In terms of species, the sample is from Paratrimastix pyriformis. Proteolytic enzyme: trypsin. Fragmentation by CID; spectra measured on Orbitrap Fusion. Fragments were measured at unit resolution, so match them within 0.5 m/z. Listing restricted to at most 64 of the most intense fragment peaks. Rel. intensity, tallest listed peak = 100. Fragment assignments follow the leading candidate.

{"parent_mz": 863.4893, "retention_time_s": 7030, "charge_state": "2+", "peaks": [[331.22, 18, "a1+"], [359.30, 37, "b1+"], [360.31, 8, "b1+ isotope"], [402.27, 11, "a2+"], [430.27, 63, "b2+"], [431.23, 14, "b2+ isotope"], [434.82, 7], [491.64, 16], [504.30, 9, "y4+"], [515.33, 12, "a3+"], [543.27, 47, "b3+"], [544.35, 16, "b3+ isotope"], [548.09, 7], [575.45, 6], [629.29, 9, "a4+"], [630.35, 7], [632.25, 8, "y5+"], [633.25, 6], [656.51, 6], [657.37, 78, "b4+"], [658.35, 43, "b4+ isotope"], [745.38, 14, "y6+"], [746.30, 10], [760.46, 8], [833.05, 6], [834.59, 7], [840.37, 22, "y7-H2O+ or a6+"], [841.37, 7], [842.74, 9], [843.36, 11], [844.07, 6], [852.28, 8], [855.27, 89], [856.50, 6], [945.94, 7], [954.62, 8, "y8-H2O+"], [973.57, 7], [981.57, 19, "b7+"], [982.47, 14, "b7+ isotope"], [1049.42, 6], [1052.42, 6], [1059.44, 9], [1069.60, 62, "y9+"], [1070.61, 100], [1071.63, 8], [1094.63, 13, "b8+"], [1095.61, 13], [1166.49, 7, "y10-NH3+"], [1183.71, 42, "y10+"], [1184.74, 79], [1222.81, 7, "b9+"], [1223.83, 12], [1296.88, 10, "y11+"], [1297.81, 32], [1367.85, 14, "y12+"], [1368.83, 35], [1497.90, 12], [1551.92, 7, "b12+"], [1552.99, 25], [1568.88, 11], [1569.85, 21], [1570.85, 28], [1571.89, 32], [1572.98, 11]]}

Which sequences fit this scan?
[+229.1629]-EAINPNLLQSLER (0.99)

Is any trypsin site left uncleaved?
No, none.